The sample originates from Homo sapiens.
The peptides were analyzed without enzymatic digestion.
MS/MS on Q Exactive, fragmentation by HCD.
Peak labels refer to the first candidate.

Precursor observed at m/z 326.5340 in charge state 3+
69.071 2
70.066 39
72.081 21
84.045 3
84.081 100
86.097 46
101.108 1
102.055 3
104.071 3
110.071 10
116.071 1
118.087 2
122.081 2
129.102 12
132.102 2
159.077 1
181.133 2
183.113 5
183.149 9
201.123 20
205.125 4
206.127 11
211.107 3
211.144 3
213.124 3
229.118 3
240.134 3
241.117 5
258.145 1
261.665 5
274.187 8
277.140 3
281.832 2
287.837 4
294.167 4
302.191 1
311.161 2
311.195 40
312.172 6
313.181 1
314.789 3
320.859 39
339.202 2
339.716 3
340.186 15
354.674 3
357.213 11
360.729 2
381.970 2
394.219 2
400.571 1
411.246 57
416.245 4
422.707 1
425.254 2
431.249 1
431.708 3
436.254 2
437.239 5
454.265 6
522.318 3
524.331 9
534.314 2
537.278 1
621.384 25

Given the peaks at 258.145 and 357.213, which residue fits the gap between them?
Here the gap is 99.068, a match for valine (V) with its residue mass of 99.068.

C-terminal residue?
Valine (V).

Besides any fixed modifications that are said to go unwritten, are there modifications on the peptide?
No.

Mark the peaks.
- y1+ +V, 118.09
- y2+ +R, 274.19
- y3+ +H, 411.25
- y3++, 206.13
- y4+ +I, 524.33
- y5+ +P, 621.38
- y5++, 311.20
- y6++ +V, 360.73
- y7++ +E, 425.25
- b2+ +KE, 258.15
- b3+ +V, 357.21
- b4+ +P, 454.27
- y3-NH3+, 394.22
- y7-H2O++, 416.25
- b2-H2O+, 240.13
- b2-NH3+, 241.12
- b3-H2O+, 339.20
- b3-NH3+, 340.19
- b4-H2O+, 436.25
- b4-NH3+, 437.24
- a1+, 101.11
- prec-NH3+++, 320.86
- PI-CO internal, 183.15
- EV-CO internal, 201.12
- EV-H2O internal, 211.11
- PI internal, 211.14
- EV internal, 229.12
- HR internal, 294.17
- imm. P, 70.07
- imm. V, 72.08
- imm. E-H2O, 84.05
- imm. K-NH3, 84.08
- imm. L/I, 86.10
- imm. E, 102.06
- imm. H, 110.07

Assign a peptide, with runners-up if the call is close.
KEVPIHRV [99%]

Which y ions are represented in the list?
y1, y2, y3, y4, y5, y6 and y7.

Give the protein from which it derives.
Staphylococcal nuclease domain-containing protein 1 (SND1, Q7KZF4), residues 497 to 504.